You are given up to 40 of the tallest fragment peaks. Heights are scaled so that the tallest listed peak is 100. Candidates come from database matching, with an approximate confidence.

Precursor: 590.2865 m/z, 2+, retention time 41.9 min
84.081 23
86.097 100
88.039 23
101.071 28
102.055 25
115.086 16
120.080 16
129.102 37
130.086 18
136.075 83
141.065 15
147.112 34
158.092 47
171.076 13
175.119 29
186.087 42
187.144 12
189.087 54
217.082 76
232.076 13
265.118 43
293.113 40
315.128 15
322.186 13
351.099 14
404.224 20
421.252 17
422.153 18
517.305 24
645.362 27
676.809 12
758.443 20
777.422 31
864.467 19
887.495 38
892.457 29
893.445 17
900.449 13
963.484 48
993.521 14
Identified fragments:
  86.10 immonium L/I
  88.04 immonium D
  102.06 immonium E
  120.08 immonium F
  158.09 y1-NH3
  175.12 y1
  189.09 a2
  217.08 b2
  322.19 y2
  404.22 y3-NH3
  421.25 y3
  517.31 y4-NH3
  645.36 y5-H2O
  777.42 y7
  892.46 y8
  963.48 y9
Possible sequences:
1) SEADGGEIVFR (firm)
PTMs: none
Molecular formula: C50H78N14O19
Calculated monoisotopic mass: 1178.5568 Da
Precursor mass error: +1.4 ppm
Intensity explained: 49%
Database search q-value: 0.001
Measured neutral mass: 1178.558 Da

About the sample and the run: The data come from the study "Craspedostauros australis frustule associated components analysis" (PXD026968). The sample was sourced from Craspedostauros australis. Experimental condition: material: frustule (cell wall) extract. Enzymatic digestion was performed using trypsin. The data come from Q Exactive HF.